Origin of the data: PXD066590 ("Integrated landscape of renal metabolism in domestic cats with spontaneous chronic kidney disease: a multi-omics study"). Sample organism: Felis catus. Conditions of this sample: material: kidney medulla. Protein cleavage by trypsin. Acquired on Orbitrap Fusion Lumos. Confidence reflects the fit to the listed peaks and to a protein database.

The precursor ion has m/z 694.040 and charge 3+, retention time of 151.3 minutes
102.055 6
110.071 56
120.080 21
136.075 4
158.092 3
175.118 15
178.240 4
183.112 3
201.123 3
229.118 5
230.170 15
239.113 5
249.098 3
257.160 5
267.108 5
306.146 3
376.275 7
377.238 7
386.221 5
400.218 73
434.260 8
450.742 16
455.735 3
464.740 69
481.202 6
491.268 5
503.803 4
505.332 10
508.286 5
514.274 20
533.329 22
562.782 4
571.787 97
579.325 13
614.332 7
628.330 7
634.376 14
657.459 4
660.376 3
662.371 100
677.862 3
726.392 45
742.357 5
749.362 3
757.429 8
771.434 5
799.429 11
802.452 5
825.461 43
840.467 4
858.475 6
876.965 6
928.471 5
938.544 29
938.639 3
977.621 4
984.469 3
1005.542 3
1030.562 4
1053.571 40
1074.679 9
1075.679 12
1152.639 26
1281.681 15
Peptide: (+229.16)-FGVEHEVDIVFASFVR - firm
PTMs: a TMT 6/10/11-plex tag on the N-terminus
Formula: C95[13C]4H147N22[15N]O26
Calculated mass: 2079.0992 Da
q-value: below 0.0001
Order not shown by the fragments: S13-V15
Peak identities: 102.055 E immonium, 110.071 H immonium, 120.080 F immonium, 158.092 y_1-NH3, 175.118 y_1, 201.123 int. VE-CO, 229.118 int. VE, 230.170 tag ion, 239.113 int. EH-CO, 249.098 int. EH-H2O, 257.160 y_2-NH3, 267.108 int. EH, 306.146 int. FAS, 377.238 b_1, 400.218 b_5 2+, 434.260 b_2, 455.735 b_6-H2O 2+, 464.740 b_6 2+, 481.202 int. HEVD, 505.332 a_3, 508.286 y_4, 514.274 b_7 2+, 533.329 b_3, 562.782 b_8-H2O 2+, 571.787 b_8 2+, 579.325 y_5, 628.330 b_9 2+, 634.376 a_4, 662.371 b_4, 677.862 b_10 2+, 726.392 y_6, 771.434 a_5, 799.429 b_5, 825.461 y_7, 928.471 b_6, 938.544 y_8, 1053.571 y_9, 1152.639 y_10, 1281.681 y_11